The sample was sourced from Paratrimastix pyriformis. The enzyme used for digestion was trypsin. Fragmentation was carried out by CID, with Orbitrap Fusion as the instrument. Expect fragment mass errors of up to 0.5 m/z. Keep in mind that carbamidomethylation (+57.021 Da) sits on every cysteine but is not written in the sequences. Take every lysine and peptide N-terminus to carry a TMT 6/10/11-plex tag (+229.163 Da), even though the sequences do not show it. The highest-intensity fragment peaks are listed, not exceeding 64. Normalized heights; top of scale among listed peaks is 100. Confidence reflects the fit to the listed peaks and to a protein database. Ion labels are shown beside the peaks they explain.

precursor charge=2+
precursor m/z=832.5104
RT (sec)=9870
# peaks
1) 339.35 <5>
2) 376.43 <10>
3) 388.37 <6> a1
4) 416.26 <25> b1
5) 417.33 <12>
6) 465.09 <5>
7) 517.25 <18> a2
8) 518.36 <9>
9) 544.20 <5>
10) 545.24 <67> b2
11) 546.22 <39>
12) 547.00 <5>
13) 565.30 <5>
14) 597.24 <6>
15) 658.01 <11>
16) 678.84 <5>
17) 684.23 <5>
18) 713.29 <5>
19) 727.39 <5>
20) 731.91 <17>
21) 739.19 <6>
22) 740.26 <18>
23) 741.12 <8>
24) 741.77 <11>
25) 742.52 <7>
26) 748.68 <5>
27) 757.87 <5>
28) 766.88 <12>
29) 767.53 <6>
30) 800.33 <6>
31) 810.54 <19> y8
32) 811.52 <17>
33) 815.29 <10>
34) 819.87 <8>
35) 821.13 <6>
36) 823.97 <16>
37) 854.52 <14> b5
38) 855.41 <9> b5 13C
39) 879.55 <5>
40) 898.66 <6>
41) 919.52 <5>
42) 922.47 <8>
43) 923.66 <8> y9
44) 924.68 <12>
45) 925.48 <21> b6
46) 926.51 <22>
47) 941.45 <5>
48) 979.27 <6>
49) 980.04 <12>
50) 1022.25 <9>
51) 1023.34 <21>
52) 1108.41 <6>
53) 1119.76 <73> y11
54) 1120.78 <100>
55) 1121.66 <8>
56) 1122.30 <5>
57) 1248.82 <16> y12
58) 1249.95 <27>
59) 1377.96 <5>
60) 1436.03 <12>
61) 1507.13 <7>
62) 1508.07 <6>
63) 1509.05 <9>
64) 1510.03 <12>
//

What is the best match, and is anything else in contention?
WEPVLAPLGALLR
P(correct): 99%

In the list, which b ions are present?
b1, b2, b5 and b6.

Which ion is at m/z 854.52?
The ion at m/z 854.52 is b5, corresponding to the first 5 residues (WEPVL), charge 1+.

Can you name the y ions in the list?
y8, y9, y11 and y12.

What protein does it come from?
DmX protein 2 (PAPYR_9463, A0ABQ8UBZ1), residues 2784 to 2796.